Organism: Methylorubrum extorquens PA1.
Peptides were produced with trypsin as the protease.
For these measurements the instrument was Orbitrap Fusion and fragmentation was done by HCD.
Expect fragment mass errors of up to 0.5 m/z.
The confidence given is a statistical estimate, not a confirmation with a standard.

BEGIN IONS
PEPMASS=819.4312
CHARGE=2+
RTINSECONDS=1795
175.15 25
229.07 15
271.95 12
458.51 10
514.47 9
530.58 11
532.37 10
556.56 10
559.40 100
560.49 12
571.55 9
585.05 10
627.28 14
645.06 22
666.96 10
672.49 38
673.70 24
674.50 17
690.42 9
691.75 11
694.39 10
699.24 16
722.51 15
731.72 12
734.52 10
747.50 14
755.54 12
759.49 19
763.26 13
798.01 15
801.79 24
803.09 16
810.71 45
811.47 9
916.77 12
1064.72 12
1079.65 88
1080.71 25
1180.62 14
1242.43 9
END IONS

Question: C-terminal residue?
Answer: It is arginine (R).

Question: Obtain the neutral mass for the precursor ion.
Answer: The neutral mass is 1636.848 Da, from (m/z − 1.00728) × 2.

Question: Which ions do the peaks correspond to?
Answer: y(1) 175.15 | y(5) 559.40 | b(6) 722.51 | b(9) 1079.65 | b(10) 1180.62 | y(9)-H2O++ 514.47 | y(12)++ or a(6) 694.39 | precursor-H2O++ 810.71 | y(5) iso1 560.49 | b(9) iso1 1080.71

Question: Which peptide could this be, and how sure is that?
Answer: LHRVSELEDTPSVR, 0.99

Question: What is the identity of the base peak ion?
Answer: The ion observed at m/z 559.40 is y(5). It represents the last 5 residues (TPSVR), charge 1+.

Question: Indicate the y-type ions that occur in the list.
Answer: y1 and y5.

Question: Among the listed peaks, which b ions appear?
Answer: b6, b9 and b10.

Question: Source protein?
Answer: Large ribosomal subunit protein uL30 (rpmD, A9W4S2), residues 33 to 46.